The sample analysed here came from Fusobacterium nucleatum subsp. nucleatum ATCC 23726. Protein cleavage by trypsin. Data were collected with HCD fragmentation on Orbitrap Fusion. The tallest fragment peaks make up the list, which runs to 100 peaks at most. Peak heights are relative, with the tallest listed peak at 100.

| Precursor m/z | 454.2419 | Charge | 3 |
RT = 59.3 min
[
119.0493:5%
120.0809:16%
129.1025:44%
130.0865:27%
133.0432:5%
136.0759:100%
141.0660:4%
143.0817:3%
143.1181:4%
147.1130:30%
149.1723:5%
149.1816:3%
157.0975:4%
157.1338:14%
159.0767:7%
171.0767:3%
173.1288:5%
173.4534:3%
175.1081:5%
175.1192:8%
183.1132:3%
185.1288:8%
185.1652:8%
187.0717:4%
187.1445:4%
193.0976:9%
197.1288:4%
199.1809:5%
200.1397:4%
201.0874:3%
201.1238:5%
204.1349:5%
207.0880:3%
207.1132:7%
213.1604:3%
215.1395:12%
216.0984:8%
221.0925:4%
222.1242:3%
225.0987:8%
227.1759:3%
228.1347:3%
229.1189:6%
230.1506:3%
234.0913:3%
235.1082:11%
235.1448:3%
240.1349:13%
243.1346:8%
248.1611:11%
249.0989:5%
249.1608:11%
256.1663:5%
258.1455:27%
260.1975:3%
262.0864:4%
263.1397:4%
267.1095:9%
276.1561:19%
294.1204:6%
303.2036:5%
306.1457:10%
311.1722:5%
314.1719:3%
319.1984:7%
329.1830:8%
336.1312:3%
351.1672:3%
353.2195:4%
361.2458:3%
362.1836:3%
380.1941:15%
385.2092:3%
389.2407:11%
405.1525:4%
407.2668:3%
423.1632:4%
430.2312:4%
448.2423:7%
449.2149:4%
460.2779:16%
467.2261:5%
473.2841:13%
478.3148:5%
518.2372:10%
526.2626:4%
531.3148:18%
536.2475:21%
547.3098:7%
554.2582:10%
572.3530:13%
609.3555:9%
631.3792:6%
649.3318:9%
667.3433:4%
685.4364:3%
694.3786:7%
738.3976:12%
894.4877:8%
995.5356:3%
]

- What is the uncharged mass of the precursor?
  1359.704 Da, obtained as 3 × (m/z − 1.00728).

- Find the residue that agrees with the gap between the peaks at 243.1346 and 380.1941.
  gap=137.0595; residue=histidine (H); residue mass=137.0589

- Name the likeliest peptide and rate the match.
  IEHSSIYAAIEK (prob. 0.99)

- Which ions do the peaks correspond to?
  136.0759 (Imm-Y); 129.1025 (y1-H2O); 147.1130 (y1); 258.1455 (y2-H2O); 130.0865 (y1-NH3); 536.2475 (b5-H2O); 276.1561 (y2); 531.3148 (y5); 460.2779 (y4); 380.1941 (b3); 157.1338 (int AI-CO); 215.1395 (a2); 235.1082 (int YA); 389.2407 (y3); 306.1457 (int YAA); 554.2582 (b5); 267.1095 (int EH); 649.3318 (b6-H2O); 894.4877 (y8); 225.0987 (int HS); 185.1288 (int AI); 243.1346 (b2); 694.3786 (y6); 207.1132 (int YA-CO); 448.2423 (precursor-H2O^3); 249.0989 (int EH-H2O); 173.1288 (int SI-CO); 256.1663 (int AAI); 467.2261 (b4); 201.1238 (int SI); 667.3433 (b6); 449.2149 (b4-H2O); 526.2626 (a5); 314.1719 (int AIE); 362.1836 (b3-H2O); 207.0880 (int HS-H2O); 143.0817 (int AA); 385.2092 (int AAIE); 183.1132 (int SI-H2O)

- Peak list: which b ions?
  b2, b3, b4, b5 and b6.

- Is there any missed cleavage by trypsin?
  None present.

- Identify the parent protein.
  Replicative DNA helicase (dnaB, D5RCV0), residues 45 to 56.

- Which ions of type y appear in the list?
  y1, y2, y3, y4, y5, y6 and y8.